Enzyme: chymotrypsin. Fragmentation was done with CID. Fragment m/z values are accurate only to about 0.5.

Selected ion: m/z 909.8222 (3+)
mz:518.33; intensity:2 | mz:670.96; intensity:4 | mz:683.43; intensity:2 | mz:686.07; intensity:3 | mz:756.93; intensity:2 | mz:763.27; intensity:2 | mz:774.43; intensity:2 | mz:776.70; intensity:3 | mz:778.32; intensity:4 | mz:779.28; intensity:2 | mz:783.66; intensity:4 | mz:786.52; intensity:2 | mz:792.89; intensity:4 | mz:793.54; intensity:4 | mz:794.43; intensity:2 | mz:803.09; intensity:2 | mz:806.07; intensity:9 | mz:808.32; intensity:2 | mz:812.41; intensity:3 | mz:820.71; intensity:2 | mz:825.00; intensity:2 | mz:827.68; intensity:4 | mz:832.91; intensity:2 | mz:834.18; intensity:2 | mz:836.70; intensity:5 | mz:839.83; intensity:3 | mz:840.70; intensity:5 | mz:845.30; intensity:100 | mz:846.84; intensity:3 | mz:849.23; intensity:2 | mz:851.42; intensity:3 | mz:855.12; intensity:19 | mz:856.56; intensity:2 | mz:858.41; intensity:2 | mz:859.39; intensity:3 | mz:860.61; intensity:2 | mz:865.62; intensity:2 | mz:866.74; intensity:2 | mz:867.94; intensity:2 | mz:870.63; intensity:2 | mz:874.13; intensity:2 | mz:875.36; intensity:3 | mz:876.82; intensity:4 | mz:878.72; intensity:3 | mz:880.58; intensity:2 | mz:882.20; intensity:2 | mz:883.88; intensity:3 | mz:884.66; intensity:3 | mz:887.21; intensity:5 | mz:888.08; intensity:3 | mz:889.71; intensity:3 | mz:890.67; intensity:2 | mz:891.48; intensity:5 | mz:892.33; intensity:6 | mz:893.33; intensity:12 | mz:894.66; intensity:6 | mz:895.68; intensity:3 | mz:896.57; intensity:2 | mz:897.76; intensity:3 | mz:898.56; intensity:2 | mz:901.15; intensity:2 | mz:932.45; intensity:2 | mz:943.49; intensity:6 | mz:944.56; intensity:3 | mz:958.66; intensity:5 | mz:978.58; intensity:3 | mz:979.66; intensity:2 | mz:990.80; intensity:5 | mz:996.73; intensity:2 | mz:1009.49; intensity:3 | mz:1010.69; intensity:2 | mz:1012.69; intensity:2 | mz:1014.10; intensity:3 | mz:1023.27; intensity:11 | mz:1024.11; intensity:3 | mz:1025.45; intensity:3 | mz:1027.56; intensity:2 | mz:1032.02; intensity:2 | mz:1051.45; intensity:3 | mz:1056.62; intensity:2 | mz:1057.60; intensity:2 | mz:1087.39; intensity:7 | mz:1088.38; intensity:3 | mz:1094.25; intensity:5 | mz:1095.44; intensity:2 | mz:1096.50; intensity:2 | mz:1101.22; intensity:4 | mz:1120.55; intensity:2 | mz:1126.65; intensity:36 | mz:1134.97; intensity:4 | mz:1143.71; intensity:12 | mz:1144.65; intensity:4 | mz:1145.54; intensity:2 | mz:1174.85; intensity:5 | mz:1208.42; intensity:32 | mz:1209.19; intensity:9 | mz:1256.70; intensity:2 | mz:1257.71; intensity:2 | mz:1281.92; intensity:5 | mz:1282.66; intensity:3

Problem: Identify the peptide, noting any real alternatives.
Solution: TLPRIKVTTSQDMLSIMEKLEFF
Confidence in the match: near certain
Lower-ranked matches: nothing close

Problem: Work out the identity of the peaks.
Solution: [(683.43, "y5"), (812.41, "y6"), (943.49, "y7"), (1056.62, "y8"), (893.33, "b16^2+"), (1023.27, "b18^2+"), (1208.42, "b21^2+"), (855.12, "b22^3+"), (1126.65, "y9-NH3"), (806.07, "b21^3+ or y20^3+"), (1143.71, "y9 or b20^2+"), (944.56, "y7 isotope")]

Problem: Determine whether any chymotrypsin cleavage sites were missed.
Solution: 3 altogether: after L14, L20 and F22.